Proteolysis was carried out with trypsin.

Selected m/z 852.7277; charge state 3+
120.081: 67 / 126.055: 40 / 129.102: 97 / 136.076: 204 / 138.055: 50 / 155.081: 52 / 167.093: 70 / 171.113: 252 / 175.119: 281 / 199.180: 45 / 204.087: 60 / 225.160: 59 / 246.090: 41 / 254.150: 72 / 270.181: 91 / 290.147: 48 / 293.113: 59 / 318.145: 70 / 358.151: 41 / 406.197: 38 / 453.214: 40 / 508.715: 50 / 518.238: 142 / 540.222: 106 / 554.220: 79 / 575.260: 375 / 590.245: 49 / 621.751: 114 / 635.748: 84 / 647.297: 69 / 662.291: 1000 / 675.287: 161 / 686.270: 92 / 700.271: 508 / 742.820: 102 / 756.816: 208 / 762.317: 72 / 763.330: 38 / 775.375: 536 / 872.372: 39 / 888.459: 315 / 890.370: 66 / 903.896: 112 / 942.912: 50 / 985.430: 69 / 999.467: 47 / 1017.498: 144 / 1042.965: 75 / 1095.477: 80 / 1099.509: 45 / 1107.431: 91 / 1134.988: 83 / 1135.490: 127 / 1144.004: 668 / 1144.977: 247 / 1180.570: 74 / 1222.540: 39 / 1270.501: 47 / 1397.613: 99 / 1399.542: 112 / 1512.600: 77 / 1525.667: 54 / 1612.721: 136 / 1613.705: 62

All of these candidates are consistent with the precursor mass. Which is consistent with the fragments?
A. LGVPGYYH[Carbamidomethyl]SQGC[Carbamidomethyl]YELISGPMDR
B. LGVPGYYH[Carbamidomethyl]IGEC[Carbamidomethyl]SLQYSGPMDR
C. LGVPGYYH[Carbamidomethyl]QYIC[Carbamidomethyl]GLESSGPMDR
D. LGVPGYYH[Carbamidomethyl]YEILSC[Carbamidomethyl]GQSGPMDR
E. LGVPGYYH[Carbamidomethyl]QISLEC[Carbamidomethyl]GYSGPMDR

A
Series b and y, matched ions: 18 for A, 12 for B, 13 for C, 13 for D and 13 for E.

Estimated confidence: 0.90
Assigned peaks: 136.076 immonium Y, 155.081 internal-PG, 171.113 b2+, 175.119 y1+, 254.150 internal-GVP, 270.181 b3+, 290.147 y2+, 293.113 internal-YE, 318.145 internal-PGY, 358.151 internal-YH[Carbamidomethyl], 406.197 internal-YEL, 518.238 y4+, 575.260 y5+, 662.291 y6+, 675.287 internal-PGYYH[Carbamidomethyl], 762.317 internal-PGYYH[Carbamidomethyl]S, 775.375 y7+, 888.459 y8+, 903.896 y15++, 985.430 y16++, 1017.498 y9+, 1095.477 y18++, 1134.988 y19-H2O++, 1135.490 y19-NH3++, 1144.004 y19++, 1180.570 y10+, 1397.613 y12+, 1525.667 y13+, 1612.721 y14+